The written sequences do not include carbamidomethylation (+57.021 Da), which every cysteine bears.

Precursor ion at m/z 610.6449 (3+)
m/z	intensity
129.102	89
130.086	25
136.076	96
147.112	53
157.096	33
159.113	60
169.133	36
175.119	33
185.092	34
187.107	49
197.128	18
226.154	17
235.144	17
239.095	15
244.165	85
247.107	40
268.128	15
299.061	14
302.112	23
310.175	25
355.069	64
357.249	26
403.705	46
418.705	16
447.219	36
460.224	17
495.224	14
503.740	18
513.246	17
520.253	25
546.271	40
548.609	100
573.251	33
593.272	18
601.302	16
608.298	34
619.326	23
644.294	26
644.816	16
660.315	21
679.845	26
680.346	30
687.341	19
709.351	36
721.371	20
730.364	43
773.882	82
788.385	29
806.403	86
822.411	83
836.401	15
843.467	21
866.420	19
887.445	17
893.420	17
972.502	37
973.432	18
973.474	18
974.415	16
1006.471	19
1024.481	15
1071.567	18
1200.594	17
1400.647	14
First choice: VSPSTSAEVEENKDLPK
Posterior probability: 99%
Formula: C77H128N20O31; Calculated mass: 1828.9054 Da; Error: +4.1 ppm; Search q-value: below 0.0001
Labelled peaks: 147.112: y1, 244.165: y2, 357.249: y3, 843.467: y7, 972.502: y8, 1071.567: y9, 1200.594: y10, 679.845: y12++, 730.364: y13++, 773.882: y14++, 822.411: y15++, 548.609: y15+++, 187.107: b2, 129.102: y1-H2O, 130.086: y1-NH3, 226.154: y2-H2O, 721.371: y13-H2O++, 159.113: a2, 573.251: internal PSTSAE, 680.346: y12++ iso1
Looks chimeric with: IGYHHIDTSPVYGNEK [z=3] - 447.219: y4, 709.351: y6, 806.403: y7, 836.401: b7, 1024.481: b9

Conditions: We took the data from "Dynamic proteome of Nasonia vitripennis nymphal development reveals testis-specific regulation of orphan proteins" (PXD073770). The sample analysed here came from Nasonia vitripennis. Digestion of the proteins employed trypsin. Measured on Q Exactive HF.